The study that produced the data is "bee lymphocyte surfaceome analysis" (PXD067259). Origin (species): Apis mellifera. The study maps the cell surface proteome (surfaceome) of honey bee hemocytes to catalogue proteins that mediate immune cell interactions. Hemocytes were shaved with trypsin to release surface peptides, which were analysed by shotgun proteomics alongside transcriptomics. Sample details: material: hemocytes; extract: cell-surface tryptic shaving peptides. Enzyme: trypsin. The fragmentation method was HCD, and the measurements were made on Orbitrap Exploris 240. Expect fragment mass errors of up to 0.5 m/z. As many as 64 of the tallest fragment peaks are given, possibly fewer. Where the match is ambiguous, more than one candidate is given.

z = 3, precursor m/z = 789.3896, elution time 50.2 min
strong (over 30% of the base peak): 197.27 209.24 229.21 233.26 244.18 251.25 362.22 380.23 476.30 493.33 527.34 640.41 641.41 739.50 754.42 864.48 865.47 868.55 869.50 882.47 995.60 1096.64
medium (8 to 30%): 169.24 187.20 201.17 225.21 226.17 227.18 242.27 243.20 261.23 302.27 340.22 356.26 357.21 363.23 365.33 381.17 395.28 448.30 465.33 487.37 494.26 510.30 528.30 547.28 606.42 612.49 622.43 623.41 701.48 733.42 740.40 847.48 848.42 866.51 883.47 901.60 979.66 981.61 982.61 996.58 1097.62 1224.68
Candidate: NQHLFVELDQFIQNLHAGEN (secure, 98%)
Formula: C105H156N30O33
Monoisotopic mass: 2365.1451 Da
Intensity explained: 60%
Backbone bonds with an ion: 12 of 19
Protein match: Hexamerin 110 (Hex110, A0A7M6UMR7)
Position in protein: 555-574
Species: Apis mellifera
Observed mass: 2365.147 Da
Cleavage: one end was not made by the enzyme
Order not fixed by the main ion series: N1-Q2, F5-V6, N14-L15, H16-N20
Fragment matches: 640.41 y6 or b5, 493.33 b4, 868.55 b7, 380.23 b3, 527.34 y5, 739.50 b6, 865.47 y8-NH3, 476.30 b4-NH3, 869.50 b7+i, 882.47 y8, 1096.64 b9, 754.42 y7, 362.22 b3-H2O, 995.60 y9, 740.40 b6+i, 243.20 b2, 1224.68 b10, 981.61 b8, 494.26 b4+i, 866.51 y8-NH3+i, 623.41 b5-NH3 or y6-NH3, 226.17 b2-NH3, 528.30 y5+i, 996.58 y9+i, 982.61 b8+i, 465.33 a4, 225.21 b2-H2O, 622.43 b5-H2O or y6-H2O, 883.47 y8+i, 510.30 y5-NH3, 1097.62 b9+i, 381.17 b3+i